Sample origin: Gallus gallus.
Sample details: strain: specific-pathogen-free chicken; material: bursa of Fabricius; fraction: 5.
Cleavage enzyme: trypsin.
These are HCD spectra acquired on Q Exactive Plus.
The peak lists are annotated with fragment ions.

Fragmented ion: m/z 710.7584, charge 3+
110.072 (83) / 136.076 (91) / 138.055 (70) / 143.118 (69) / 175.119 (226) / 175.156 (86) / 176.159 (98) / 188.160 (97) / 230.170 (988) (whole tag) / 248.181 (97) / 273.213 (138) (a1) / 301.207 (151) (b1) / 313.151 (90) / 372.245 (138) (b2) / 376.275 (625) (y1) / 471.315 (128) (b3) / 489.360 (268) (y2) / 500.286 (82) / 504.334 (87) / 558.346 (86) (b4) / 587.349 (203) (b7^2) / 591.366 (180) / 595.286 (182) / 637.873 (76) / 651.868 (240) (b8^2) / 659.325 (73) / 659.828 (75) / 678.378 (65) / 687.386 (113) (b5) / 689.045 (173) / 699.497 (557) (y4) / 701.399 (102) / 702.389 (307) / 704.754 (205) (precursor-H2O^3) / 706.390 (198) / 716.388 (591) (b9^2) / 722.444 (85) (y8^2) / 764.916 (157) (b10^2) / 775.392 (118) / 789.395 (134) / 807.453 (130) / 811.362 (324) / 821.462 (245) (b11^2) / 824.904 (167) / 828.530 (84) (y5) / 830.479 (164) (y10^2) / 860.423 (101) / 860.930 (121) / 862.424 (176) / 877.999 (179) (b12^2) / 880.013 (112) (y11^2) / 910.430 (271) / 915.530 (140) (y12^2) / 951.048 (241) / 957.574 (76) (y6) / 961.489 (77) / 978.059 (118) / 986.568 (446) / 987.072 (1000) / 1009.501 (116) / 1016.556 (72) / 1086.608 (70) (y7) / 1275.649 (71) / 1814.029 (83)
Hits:
  [+229.1629]-AAVSEK[+229.1629]EEEPIIK[+229.1629] [0.99]
Theoretical neutral mass: 2129.2552 Da
Precursor mass error: -0.9 ppm
Matched intensity: 47%
Protein: Autophagy related 2A (ATG2A, A0A1D5P759)
Measured neutral mass: 2129.253 Da
Residues the ladder does not order: none